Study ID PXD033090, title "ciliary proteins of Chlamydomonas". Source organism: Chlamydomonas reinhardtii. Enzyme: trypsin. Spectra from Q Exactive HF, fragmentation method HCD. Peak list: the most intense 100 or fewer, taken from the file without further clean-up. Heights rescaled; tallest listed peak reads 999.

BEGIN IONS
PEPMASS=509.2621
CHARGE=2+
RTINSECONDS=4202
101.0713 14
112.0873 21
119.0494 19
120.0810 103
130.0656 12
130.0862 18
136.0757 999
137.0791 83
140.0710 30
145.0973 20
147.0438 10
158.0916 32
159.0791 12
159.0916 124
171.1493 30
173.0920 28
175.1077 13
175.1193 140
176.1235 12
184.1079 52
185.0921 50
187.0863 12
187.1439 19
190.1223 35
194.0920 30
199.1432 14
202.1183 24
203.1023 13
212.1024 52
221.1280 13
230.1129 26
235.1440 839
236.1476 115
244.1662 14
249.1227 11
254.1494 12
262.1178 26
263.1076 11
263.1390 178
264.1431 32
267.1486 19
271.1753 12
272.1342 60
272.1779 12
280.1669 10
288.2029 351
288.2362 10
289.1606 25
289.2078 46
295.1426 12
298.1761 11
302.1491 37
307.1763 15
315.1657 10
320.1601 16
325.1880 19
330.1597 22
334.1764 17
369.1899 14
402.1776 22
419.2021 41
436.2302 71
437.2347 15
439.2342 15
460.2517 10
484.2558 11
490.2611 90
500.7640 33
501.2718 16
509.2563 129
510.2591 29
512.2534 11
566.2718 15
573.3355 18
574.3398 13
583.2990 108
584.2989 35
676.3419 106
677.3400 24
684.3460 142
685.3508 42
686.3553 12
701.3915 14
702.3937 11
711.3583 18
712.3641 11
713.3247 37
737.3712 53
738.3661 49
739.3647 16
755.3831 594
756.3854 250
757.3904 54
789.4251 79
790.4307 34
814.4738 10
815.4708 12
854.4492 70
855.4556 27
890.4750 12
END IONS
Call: YVATFFNR
Posterior probability: 99%
Modifications: none
Theoretical neutral mass: 1016.5080 Da
Cleavages seen: 7 of 7
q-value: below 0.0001
From protein: Flagellar associated protein (CHLRE_02g081050v5, A0A2K3E0J7)
Residues: 210-217
Taxon: Chlamydomonas reinhardtii
Neutral mass: 1016.510 Da
Residues the ladder does not order: none
Peak assignments: 112.0873 imm R-NH3, 120.0810 imm F, 136.0757 imm Y, 137.0791 imm Y iso1, 145.0973 int AT-CO, 158.0916 y1-NH3, 173.0920 int AT, 175.1193 y1, 176.1235 y1 iso1, 221.1280 int TF-CO, 235.1440 a2, 236.1476 a2 iso1, 249.1227 int TF, 262.1178 int FN, 263.1390 b2, 264.1431 b2 iso1, 267.1486 int FF-CO, 272.1342 y2-NH3, 289.1606 y2, 295.1426 int FF, 302.1491 int ATF-H2O, 320.1601 int ATF, 334.1764 b3, 369.1899 y6-H2O++, 419.2021 y3-NH3, 436.2302 y3, 437.2347 y3 iso1, 566.2718 y4-NH3, 583.2990 y4, 584.2989 y4 iso1, 684.3460 y5, 685.3508 y5 iso1, 686.3553 y5 iso2, 737.3712 y6-H2O, 755.3831 y6, 756.3854 y6 iso1, 757.3904 y6 iso2, 854.4492 y7, 855.4556 y7 iso1
Looks chimeric with: QTLWSDIR, charge 2, m/z 509.77; its peaks: 230.1129 b2, 288.2029 y2, 490.2611 y4, 676.3419 y5, 789.4251 y6, 890.4750 y7